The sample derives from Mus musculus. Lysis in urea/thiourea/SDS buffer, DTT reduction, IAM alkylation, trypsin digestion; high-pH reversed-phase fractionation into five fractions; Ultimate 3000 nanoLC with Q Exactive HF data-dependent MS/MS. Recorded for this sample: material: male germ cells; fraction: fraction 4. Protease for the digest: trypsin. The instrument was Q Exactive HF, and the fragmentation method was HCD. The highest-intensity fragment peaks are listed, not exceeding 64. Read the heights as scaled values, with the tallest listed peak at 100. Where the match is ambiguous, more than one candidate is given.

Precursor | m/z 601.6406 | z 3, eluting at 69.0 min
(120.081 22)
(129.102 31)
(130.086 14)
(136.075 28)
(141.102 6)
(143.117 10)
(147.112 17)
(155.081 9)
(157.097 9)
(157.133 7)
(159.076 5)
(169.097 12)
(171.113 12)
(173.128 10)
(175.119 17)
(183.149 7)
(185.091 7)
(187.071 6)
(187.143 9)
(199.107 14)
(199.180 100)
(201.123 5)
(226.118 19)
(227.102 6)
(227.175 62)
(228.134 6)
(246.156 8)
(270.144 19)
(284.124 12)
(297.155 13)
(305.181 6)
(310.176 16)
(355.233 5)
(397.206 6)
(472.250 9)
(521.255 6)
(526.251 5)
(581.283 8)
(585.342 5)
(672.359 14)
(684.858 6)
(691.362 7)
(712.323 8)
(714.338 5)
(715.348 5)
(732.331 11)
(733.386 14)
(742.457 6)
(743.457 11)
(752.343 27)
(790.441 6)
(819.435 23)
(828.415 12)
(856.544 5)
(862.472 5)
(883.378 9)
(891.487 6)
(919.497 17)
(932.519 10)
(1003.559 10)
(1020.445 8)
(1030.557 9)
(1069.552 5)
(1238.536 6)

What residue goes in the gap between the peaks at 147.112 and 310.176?
The spacing comes out at 163.064. That corresponds to tyrosine (Y), residue mass 163.063.

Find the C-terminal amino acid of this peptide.
K = lysine.

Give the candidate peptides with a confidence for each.
IILPQAFHMPESEYK (very strong)

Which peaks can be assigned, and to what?
120.081 F immonium; 129.102 y1-H2O; 130.086 y1-NH3; 136.075 Y immonium; 147.112 y1; 199.107 int. PE-CO; 199.180 a2; 226.118 int. PQ; 227.102 int. PE; 227.175 b2; 297.155 int. PQA; 310.176 y2; 526.251 y4; 581.283 int. PQAFH; 712.323 int. PQAFHM; 732.331 y12^2; 752.343 y6; 883.378 y7; 1020.445 y8; 1238.536 y10

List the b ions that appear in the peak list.
b2.

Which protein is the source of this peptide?
Testis-expressed protein 11 (Tex11, Q14AT2), residues 571 to 585.

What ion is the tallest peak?
m/z 199.180 is identified as a2, representing the first 2 residues (II), charge 1+, minus CO.